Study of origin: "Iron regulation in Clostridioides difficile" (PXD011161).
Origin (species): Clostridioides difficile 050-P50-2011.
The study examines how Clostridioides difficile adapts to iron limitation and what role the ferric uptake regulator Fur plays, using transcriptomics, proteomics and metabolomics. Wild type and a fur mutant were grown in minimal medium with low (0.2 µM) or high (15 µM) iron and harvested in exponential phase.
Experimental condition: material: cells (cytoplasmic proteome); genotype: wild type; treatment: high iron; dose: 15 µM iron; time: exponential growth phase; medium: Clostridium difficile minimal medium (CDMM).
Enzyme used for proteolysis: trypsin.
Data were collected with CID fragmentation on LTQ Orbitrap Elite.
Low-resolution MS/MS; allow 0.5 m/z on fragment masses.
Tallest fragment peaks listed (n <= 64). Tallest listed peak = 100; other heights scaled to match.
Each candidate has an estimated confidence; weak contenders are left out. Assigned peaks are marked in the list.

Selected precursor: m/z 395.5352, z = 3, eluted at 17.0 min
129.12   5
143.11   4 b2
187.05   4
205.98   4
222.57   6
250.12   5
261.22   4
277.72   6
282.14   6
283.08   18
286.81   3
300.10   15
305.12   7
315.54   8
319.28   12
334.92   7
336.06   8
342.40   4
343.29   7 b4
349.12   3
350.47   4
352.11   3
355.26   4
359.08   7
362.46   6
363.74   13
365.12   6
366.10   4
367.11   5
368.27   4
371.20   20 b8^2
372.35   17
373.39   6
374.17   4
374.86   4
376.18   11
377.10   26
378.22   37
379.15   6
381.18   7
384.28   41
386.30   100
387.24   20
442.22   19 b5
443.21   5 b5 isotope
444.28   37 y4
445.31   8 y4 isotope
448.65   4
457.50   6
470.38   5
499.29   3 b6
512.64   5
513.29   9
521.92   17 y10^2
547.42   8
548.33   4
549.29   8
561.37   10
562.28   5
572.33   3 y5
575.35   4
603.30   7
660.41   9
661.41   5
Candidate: AAEAVGNQPEAK
Confidence: 99%
Calculated mass: 1183.5833 Da
Error: +0.4 ppm
Protein: ATP synthase subunit c (atpE, Q180X0)
Position in protein: 35-46
Residues whose order the peaks leave open: E3-A4, P9-K12